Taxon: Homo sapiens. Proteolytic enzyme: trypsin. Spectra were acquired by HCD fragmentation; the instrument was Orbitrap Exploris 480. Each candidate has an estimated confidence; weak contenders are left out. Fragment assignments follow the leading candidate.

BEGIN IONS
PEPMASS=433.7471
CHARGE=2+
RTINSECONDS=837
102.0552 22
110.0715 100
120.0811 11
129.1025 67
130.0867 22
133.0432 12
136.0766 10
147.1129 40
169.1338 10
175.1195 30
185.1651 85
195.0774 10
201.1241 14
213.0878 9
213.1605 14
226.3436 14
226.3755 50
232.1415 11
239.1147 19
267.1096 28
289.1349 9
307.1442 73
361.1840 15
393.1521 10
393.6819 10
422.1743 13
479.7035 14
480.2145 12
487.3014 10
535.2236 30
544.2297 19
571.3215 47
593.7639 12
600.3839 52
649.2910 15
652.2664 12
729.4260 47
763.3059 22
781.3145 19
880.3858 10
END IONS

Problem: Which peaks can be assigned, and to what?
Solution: {"immonium E": 102.06, "immonium H": 110.07, "y1+": 175.12, "a2+": 239.11, "b2+": 267.11, "y4+": 487.30, "y5+": 600.38, "y6+": 729.43}

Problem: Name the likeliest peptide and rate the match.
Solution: HELAQLR [confident]